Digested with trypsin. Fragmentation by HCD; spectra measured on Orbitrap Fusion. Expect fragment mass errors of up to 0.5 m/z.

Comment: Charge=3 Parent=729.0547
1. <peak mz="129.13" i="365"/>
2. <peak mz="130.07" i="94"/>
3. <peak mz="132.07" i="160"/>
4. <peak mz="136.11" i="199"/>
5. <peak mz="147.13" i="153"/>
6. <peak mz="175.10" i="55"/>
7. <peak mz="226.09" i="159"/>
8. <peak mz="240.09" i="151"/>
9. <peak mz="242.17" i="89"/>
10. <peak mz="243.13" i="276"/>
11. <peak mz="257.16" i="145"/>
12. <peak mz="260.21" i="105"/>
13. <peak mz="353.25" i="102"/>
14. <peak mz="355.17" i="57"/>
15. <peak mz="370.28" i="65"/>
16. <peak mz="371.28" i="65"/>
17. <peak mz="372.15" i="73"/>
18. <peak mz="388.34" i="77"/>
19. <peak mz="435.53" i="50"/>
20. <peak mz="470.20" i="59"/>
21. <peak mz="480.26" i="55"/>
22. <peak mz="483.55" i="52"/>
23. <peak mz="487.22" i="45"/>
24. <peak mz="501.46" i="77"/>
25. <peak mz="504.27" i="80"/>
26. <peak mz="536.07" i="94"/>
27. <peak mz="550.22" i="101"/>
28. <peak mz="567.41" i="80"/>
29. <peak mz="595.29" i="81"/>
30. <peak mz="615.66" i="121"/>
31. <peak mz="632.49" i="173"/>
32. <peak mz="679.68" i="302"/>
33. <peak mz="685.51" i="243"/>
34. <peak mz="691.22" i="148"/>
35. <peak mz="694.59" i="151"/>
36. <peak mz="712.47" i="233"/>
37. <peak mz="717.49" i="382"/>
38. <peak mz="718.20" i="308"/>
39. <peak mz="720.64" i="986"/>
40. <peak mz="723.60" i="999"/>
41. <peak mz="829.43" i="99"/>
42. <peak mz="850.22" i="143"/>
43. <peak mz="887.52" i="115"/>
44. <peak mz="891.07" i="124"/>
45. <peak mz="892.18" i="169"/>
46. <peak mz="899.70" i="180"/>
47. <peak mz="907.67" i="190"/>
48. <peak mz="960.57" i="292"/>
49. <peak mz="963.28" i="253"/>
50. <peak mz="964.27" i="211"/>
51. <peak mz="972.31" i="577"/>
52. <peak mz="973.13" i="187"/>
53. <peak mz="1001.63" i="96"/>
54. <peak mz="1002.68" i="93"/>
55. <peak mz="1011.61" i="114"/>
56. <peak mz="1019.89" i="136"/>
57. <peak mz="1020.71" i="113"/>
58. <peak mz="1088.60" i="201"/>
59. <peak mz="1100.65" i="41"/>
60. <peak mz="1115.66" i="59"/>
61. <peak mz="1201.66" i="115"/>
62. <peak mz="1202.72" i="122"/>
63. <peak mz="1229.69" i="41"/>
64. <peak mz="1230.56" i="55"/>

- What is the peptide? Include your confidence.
  NQEDNKVKDLNQEIEKLK [very strong]

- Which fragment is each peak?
  129.13 y1-H2O, 147.13 y1, 226.09 b2-NH3, 242.17 y2-H2O, 243.13 b2, 260.21 y2, 355.17 b3-NH3, 370.28 y3-H2O, 371.28 y3-NH3, 372.15 b3, 388.34 y3, 470.20 b4-NH3, 487.22 b4, 501.46 y8^2+, 536.07 b9^2+, 615.66 y10^2+, 679.68 y11^2+, 691.22 y17^3+, 850.22 y14^2+, 887.52 y7, 899.70 b15^2+, 907.67 y15^2+, 972.31 y16^2+, 1001.63 y8, 1019.89 b17^2+, 1229.69 y10

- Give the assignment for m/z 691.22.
  You are looking at y17^3+ at m/z 691.22, which corresponds to the last 17 residues (QEDNKVKDLNQEIEKLK), charge 3+.

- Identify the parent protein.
  Leucine zipper protein 1 (Luzp1, Q8R4U7), residues 283 to 300.

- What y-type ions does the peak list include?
  y1, y2, y3, y7, y8, y10, y11, y14, y15, y16 and y17.